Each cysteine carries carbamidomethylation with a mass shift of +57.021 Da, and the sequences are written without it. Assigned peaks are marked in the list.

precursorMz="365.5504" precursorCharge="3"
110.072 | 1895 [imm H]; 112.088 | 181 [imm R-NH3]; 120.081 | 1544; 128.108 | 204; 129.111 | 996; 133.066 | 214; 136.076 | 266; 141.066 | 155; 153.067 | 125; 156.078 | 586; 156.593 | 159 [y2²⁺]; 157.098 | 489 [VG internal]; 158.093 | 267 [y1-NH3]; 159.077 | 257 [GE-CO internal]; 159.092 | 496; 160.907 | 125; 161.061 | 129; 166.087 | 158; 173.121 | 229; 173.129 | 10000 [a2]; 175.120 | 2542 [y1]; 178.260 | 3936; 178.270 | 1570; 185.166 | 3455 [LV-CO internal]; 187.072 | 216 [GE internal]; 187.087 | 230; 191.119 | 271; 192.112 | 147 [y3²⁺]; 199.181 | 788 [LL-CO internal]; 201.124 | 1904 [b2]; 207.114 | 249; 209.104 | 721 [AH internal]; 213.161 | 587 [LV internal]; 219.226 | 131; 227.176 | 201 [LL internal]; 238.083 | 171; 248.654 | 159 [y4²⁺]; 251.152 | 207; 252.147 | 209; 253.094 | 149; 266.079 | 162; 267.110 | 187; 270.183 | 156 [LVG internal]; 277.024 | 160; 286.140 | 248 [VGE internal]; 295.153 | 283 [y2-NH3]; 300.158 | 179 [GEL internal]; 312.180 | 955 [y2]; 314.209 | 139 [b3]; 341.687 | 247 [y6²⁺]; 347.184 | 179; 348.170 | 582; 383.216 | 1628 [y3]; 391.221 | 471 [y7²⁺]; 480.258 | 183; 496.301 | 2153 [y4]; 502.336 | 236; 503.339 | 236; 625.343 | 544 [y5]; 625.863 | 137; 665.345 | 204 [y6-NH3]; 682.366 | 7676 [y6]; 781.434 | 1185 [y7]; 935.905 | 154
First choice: SLLVGELAHR - confident
Modified residues: none
Formula: C48H83N15O14
Error: +4.5 ppm
Share of listed intensity explained: 73%
Cleavages seen: 8 of 9
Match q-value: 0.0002
Precursor neutral mass: 1093.629 Da
Order taken from the database: S1-L2

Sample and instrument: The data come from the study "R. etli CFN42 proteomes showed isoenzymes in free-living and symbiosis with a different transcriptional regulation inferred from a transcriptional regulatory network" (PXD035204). This sample is of Rhizobium etli CFN 42 origin. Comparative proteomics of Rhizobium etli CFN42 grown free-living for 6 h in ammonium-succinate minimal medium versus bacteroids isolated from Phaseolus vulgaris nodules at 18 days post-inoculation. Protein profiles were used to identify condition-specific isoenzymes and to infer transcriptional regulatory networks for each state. Conditions of this sample: strain: CFN42; material: bacteroids from root nodules; setting: symbiosis with Phaseolus vulgaris; time: 18 days post-inoculation. The digestion used trypsin. Fragmentation by HCD; spectra measured on LTQ.